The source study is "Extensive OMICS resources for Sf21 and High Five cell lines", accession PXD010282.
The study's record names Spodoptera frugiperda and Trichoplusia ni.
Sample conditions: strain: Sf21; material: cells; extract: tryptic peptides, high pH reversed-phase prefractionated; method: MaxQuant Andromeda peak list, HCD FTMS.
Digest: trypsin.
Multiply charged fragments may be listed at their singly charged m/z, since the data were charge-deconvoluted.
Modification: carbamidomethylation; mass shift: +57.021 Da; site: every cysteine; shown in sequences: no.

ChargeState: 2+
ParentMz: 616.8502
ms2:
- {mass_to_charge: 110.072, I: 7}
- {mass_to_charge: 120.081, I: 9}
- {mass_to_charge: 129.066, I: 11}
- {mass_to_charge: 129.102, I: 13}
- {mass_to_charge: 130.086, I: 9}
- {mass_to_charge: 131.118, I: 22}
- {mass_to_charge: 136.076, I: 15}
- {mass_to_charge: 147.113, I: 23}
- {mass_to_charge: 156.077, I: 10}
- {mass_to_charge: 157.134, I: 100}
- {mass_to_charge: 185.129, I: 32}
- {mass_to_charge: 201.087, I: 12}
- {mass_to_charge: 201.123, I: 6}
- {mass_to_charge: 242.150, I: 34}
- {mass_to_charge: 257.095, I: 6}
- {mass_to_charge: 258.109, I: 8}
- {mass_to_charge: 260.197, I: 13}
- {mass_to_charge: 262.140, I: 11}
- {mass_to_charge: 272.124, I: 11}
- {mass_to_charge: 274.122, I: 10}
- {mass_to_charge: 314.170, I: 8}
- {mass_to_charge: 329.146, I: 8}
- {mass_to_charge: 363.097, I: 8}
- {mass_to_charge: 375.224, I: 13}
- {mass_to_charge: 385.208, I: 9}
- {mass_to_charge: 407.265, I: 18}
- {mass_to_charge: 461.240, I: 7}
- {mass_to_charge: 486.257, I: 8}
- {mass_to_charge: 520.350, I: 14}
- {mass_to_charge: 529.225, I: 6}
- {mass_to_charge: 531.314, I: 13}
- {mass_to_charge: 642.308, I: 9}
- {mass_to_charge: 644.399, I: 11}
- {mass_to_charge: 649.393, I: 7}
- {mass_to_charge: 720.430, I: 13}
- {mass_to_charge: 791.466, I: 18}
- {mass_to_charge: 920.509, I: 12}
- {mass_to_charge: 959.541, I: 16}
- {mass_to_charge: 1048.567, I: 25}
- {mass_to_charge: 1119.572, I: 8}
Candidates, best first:
1. ALGAEAAELFIK	confident, 99%
Elemental formula: C57H93N13O17
Intensity explained: 70%
Backbone bonds with an ion: 10 of 11
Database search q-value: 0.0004
Measured neutral mass: 1231.686 Da
Explained peaks: 147.11 (y1 +K) | 260.20 (y2 +I) | 407.27 (y3 +F) | 520.35 (y4 +L) | 649.39 (y5 +E) | 720.43 (y6 +A) | 791.47 (y7 +A) | 920.51 (y8 +E) | 1048.57 (y10 +GA) | 185.13 (b2 +AL) | 242.15 (b3 +G) | 129.10 (y1-H2O) | 130.09 (y1-NH3) | 157.13 (a2) | 129.07 (internal-GA) | 201.09 (internal-AE) | 258.11 (internal-GAE) | 272.12 (internal-AEA) | 314.17 (internal-AEL) | 329.15 (internal-GAEA) | 385.21 (internal-AAEL) | 461.24 (internal-AELF) | 120.08 (imm F)